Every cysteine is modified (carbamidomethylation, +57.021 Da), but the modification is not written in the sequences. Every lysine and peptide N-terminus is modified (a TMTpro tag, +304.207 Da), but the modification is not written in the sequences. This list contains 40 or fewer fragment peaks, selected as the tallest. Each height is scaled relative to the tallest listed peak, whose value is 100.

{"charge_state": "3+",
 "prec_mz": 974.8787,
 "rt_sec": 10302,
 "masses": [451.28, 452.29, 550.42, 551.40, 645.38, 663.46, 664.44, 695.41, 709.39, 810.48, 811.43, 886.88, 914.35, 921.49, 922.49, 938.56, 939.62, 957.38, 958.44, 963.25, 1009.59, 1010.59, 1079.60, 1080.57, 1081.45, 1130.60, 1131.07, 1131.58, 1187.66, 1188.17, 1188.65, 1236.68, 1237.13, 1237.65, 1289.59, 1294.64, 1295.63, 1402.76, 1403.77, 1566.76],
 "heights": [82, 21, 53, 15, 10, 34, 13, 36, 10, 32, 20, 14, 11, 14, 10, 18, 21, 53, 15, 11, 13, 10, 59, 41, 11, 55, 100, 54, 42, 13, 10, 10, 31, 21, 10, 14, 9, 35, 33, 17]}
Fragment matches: 451.28 [y1], 550.42 [y2], 663.46 [y3], 810.48 [y4], 938.56 [y5], 1009.59 [y6], 695.41 [b3], 921.49 [b5], 1079.60 [b7], 1289.59 [b9], 1402.76 [b10], 957.38 [b14^2], 1131.07 [b17^2], 1237.13 [b19^2], 645.38 [y3-18 or b9^2], 452.29 [y1+i], 551.40 [y2+i], 664.44 [y3+i], 811.43 [y4+i], 1010.59 [y6+i], 1080.57 [b7+i], 1403.77 [b10+i]
Putative peptide: YNLPESAPLIYNSFAQFLVK [0.99]
Theoretical neutral mass: 2921.6188 Da
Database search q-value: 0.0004
Protein: 5'-nucleotidase domain-containing protein 1 (NT5DC1, Q5TFE4)
Residues: 24-43
Measured neutral mass: 2921.614 Da

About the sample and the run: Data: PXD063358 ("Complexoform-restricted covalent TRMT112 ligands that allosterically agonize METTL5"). Species sampled: Homo sapiens. Conditions of this sample: strain: Ramos; material: cells; extract: streptavidin enrichment of probe-labelled proteins (protein-directed ABPP); method: TMT multiplex, MS3, Orbitrap; multiplexed conditions: DMSO or competitors FWG-1A, FWG-1B, FWG-2A, FWG-2B (50 µM, 3 h) followed by alkyne probes FWG-3A, FWG-3B, FWG-4A, FWG-4B (10 µM, 1 h); fraction: 05. Digest: trypsin. The fragments were produced by CID. Fragment m/z values are accurate only to about 0.5.